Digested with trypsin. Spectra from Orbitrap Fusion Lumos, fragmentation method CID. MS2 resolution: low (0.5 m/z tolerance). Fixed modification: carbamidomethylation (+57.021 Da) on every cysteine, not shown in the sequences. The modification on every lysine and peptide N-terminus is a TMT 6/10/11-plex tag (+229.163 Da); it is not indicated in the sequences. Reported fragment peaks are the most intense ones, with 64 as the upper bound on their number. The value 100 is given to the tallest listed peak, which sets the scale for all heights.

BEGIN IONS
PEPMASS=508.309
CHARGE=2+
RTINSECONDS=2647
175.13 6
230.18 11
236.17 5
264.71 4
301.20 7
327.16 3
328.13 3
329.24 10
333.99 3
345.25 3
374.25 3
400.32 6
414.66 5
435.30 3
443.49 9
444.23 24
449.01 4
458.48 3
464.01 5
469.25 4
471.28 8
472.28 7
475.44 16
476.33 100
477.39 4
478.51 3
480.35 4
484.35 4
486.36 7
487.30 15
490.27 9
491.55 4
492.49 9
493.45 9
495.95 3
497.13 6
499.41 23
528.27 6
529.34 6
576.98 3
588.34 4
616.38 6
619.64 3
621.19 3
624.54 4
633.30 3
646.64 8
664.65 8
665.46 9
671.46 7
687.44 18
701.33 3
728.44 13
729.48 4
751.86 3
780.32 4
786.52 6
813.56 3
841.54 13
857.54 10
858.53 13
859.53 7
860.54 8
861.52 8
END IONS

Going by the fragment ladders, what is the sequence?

The neutral mass calculated from the precursor m/z 508.309 and charge 2+ is 1014.603 Da.

Take water plus a proton (19.018) as the start and read the y series from the C-terminus:
y1 175.13: +156.11 = R
y3 345.25: +170.12 = perhaps A + V, or G + L/I (order unknown)
y5 529.34: +184.09 = perhaps A + L/I, or P + S (order unknown)
y6 616.38: +87.04 = S
y7 687.44: +71.06 = A
From the final y ion to the whole peptide (MH+): 328.17 = V with the terminal +229.16

Stepping through the b ions from the N-terminus, beginning from a proton (1.007):
b1 329.24: +328.23 = V with the terminal +229.16
b2 400.32: +71.08 = A
b3 487.30: +86.98 = S
b5 671.46: +184.16 = perhaps A + L/I, or P + S (order unknown)
b6 728.44: +56.98 = G
b7 841.54: +113.10 = L/I
Between the last b ion and the whole peptide (MH+ - H2O): 156.06 = R

What the steps support is VAS[184.16 Da]GLR; they leave the rest open. Leu and Ile weigh the same, so both are written L.

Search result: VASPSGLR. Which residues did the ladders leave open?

184.16 Da is PS, whose residues add up to 184.085.
Whole peptide: calculated 1014.602 Da, measured 1014.603.

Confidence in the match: 98%
Ions assigned: 175.13 = y_1 +R, 345.25 = y_3 +GL, 529.34 = y_5 +PS, 616.38 = y_6 +S, 687.44 = y_7 +A, 329.24 = b_1 +V, 400.32 = b_2 +A, 487.30 = b_3 +S, 671.46 = b_5 +PS, 728.44 = b_6 +G, 841.54 = b_7 +L, 469.25 = b_3-H2O, 301.20 = a_1, 813.56 = a_7, 499.41 = precursor-H2O++, 729.48 = b_6 13C